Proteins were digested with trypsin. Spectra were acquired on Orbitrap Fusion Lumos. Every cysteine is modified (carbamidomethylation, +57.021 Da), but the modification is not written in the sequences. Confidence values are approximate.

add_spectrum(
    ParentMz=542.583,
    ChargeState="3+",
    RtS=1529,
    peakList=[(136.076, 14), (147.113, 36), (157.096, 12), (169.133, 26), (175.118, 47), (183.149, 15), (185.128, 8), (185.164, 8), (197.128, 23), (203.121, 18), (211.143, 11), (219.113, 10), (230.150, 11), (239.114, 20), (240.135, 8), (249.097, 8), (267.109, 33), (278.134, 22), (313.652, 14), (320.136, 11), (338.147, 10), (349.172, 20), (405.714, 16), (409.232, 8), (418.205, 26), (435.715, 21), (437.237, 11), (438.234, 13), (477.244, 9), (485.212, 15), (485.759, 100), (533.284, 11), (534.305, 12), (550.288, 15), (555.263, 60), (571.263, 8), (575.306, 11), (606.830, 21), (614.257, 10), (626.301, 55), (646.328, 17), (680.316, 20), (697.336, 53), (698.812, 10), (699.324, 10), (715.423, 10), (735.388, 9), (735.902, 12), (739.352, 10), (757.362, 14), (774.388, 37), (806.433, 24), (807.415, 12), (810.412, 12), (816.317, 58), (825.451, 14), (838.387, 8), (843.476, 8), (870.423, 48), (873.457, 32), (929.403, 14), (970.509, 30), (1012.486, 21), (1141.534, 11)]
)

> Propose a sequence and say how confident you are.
{"HEAFESDLAAHQDR": "99%"}

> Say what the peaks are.
y1 (175.118), int(LA) (185.128), int(AF) (219.113), a2 (239.114), b2-H2O (249.097), b2 (267.109), y4++ (278.134), y5++ (313.652), b3-H2O (320.136), b3 (338.147), y6++ (349.172), y7++ (405.714), y3 (418.205), b4 (485.212), y4 (555.263), y10++ (571.263), b5 (614.257), y5 (626.301), y12++ (680.316), y6 (697.336), y7 (810.412), b7 (816.317), b8 (929.403), y9 (1012.486), y10 (1141.534)

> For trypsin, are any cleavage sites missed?
No.

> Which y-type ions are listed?
y1, y3, y4, y5, y6, y7, y9, y10 and y12.

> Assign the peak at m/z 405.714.
For m/z 405.714, the assignment is y7++: the last 7 residues (LAAHQDR), charge 2+.

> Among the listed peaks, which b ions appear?
b2, b3, b4, b5, b7 and b8.